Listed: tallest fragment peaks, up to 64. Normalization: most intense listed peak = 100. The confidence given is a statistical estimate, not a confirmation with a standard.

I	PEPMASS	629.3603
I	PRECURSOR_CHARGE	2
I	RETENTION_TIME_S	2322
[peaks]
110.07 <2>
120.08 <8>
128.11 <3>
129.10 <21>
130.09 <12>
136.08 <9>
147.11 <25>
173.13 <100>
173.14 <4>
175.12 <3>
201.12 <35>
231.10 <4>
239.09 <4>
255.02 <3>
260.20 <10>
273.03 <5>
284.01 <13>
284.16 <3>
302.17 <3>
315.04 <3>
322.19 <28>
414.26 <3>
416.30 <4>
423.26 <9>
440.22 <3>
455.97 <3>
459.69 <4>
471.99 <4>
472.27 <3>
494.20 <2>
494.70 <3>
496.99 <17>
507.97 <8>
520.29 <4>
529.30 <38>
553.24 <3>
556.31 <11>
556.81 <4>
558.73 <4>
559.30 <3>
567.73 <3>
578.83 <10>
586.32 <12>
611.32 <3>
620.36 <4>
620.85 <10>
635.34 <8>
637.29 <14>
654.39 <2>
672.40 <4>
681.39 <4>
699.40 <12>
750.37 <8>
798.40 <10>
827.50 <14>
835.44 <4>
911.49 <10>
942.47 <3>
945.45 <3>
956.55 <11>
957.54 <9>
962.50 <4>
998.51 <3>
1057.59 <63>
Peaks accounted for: y1-18 (129.10); y1-17 (130.09); immonium Y (136.08); y1 (147.11); a2 (173.13); b2 (201.12); internal TE (231.10); y2 (260.20); b3-18 (284.16); b3 (302.17); y6^2+ (414.26); y3 (423.26); internal IYY (440.22); internal TEKI (472.27); y8-18^2+ (520.29); y8^2+ (529.30); b9^2+ (556.31); b5 (559.30); y9^2+ (578.83); y4 (586.32); p-18^2+ (620.36); p-17^2+ (620.85); b6-18 (654.39); b6 (672.40); y5 (699.40); y6 (827.50); b7 (835.44); y7 (956.55); b8 (998.51); y8 (1057.59)
Leading candidate: TVTEKIYYLK, 0.99
Modifications: none
Molecular formula: C60H96N12O17
Calculated mass: 1256.7016 Da
Share of listed intensity explained: 68%
Order not fixed by the main ion series: none

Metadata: The sample was taken from Homo sapiens. The sample was digested using trypsin. Peptides were fragmented with HCD.